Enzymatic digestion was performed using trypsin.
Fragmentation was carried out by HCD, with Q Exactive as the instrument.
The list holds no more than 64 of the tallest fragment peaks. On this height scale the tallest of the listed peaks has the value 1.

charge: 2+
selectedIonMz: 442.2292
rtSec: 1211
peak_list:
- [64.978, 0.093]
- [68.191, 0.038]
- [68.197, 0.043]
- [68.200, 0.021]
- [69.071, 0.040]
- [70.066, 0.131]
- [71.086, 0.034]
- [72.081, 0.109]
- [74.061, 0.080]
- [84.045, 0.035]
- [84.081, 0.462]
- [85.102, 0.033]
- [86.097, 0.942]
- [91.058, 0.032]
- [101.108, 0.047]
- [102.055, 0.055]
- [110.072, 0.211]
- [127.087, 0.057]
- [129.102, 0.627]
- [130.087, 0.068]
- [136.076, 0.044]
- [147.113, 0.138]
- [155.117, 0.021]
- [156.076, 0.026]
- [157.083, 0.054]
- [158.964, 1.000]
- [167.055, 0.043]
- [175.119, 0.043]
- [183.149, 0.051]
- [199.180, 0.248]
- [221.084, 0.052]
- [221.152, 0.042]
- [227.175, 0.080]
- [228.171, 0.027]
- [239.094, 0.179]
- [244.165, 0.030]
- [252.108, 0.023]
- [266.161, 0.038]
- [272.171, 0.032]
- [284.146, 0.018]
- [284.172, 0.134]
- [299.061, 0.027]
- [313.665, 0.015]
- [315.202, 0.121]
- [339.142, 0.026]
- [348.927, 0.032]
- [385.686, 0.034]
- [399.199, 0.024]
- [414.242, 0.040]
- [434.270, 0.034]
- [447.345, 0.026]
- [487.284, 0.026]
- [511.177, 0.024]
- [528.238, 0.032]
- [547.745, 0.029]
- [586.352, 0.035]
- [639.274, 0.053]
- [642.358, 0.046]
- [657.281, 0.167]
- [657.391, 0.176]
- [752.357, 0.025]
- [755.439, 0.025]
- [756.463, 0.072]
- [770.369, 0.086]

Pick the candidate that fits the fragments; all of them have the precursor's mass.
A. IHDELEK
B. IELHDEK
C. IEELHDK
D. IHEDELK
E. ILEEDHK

Answer: E
The number of matched b and y ions is 3 for A, 4 for B, 4 for C, 3 for D and 8 for E.

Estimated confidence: almost certain, 99%
Interpreted peaks: 84.045 is immonium E-H2O; 84.081 is immonium K-NH3; 86.097 is immonium L/I; 101.108 is immonium K; 102.055 is immonium E; 110.072 is immonium H; 129.102 is y1-H2O; 130.087 is y1-NH3; 147.113 is y1; 199.180 is a2; 227.175 is b2; 266.161 is y2-H2O; 284.172 is y2; 385.686 is y6 2+; 399.199 is y3; 511.177 is int(EEDH); 528.238 is y4; 639.274 is y5-H2O; 657.281 is y5; 752.357 is y6-H2O; 770.369 is y6
Probable co-eluting peptide: KVAVATPAK (2+, m/z 442.78): 228.171 is b2; 315.202 is y3; 487.284 is y5; 586.352 is y6; 657.391 is y7; 756.463 is y8